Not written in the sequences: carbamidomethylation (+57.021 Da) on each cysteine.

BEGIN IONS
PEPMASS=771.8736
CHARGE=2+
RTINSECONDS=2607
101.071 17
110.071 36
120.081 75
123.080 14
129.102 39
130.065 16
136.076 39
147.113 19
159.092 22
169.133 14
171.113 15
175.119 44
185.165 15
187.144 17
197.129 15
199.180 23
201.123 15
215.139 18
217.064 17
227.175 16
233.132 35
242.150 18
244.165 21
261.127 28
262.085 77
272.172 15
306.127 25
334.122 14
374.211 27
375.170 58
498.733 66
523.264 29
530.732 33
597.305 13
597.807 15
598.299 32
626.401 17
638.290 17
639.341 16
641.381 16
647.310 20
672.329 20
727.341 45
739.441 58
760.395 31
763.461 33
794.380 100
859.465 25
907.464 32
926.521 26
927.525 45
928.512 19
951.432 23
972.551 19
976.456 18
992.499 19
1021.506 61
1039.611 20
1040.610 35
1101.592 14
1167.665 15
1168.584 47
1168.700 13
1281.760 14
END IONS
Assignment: M(+15.99)NLFNIGVDGQYR, 0.99
Precursor error: +1.9 ppm
Matched intensity: 33%
Bond coverage: 8 of 12
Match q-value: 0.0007
Explained peaks: Q immonium 101.071, F immonium 120.081, Y immonium 136.076, y1 175.119, b2 262.085, b3 375.170, y4 523.264, y5 638.290, y7 794.380, y8 907.464, y9 1021.506, y10 1168.584

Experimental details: The proteins were cleaved with trypsin. Fragmentation: HCD; instrument: Orbitrap Exploris 480.